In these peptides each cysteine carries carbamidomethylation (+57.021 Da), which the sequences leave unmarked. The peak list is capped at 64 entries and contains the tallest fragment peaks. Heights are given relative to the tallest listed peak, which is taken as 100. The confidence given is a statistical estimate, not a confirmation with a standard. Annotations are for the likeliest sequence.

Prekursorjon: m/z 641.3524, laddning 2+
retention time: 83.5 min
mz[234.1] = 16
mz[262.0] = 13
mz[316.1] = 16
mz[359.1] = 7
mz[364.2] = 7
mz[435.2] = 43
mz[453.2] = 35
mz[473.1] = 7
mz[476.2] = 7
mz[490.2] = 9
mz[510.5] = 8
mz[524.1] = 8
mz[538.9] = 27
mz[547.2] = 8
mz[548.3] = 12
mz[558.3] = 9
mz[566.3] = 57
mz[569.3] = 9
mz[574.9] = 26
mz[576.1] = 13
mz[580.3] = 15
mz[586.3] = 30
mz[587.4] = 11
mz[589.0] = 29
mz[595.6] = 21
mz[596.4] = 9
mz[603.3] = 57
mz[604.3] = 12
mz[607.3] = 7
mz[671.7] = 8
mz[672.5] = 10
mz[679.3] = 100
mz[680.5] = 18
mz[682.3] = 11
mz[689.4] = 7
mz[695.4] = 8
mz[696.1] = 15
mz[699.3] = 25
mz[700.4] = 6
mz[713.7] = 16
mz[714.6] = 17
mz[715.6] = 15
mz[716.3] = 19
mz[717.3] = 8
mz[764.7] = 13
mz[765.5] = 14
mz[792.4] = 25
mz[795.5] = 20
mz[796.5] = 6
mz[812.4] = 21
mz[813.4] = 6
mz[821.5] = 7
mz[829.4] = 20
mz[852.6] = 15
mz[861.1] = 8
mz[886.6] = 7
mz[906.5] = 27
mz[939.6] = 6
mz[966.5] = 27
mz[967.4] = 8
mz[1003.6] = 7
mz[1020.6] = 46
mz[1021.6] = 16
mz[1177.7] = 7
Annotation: 234.1 -> a2; 262.0 -> b2; 316.1 -> y3; 359.1 -> b3-NH3; 435.2 -> y4-H2O; 453.2 -> y4; 473.1 -> b4-NH3; 490.2 -> b4; 548.3 -> y5-H2O; 566.3 -> y5; 586.3 -> b5-NH3; 587.4 -> b5-NH3 isotope; 589.0 -> b10(2+); 603.3 -> b5; 604.3 -> b5 isotope; 679.3 -> y6; 680.5 -> y6 isotope; 699.3 -> b6-NH3; 700.4 -> b6-NH3 isotope; 716.3 -> b6; 717.3 -> b6 isotope; 792.4 -> y7; 812.4 -> b7-NH3; 813.4 -> b7-NH3 isotope; 829.4 -> b7; 906.5 -> y8; 966.5 -> b8; 967.4 -> b8 isotope; 1003.6 -> y9-NH3; 1020.6 -> y9; 1021.6 -> y9 isotope
Peptide matches:
1. NFNNLIIHPLS, 99%
Modifications: none; Chemical formula: C59H92N16O16; Error: +2.0 ppm; Intensity explained: 66%; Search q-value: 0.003; Species: Mesomycoplasma hyopneumoniae; Observed mass: 1280.690 Da; Order not shown by the fragments: N1-F2, P9-L10

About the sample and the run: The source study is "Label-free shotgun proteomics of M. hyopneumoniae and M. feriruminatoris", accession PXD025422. Organisms in this study: Mesomycoplasma hyopneumoniae 232 and Mycoplasma feriruminatoris. Conditions of this sample: strain: 232; material: cells; medium: Hayflick medium without glucose with 0.5% sodium pyruvate; time: 48 h growth. Digestion enzyme: trypsin. MS2 spectra: CID, acquired on LTQ Orbitrap Velos. Fragments were measured at unit resolution, so match them within 0.5 m/z.